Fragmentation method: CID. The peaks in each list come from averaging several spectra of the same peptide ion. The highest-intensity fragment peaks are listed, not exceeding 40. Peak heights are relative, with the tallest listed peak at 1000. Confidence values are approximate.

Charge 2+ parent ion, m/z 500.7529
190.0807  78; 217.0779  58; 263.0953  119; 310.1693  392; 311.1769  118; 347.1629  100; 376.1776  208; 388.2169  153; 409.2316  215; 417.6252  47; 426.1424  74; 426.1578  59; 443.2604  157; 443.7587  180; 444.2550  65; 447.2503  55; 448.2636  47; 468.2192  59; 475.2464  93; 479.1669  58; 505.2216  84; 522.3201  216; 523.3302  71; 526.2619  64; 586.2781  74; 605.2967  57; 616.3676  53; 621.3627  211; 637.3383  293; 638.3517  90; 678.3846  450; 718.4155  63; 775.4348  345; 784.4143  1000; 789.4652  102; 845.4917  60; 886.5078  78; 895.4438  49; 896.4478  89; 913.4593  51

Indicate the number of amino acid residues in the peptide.
8 residues in total.

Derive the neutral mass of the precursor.
Evaluating 2 × (m/z − 1.00728) gives 999.491 Da.

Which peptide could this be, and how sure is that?
#1 SEFDLVYK: 99%

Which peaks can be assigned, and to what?
  217.0779 b(2)
  263.0953 internal FD
  310.1693 y(2)
  311.1769 y(2) iso1
  376.1776 internal FDL
  409.2316 y(3)
  475.2464 internal FDLV
  479.1669 b(4)
  505.2216 internal EFDL
  522.3201 y(4)
  523.3302 y(4) iso1
  637.3383 y(5)
  638.3517 y(5) iso1
  784.4143 y(6)
  895.4438 y(7)-H2O
  896.4478 y(7)-NH3
  913.4593 y(7)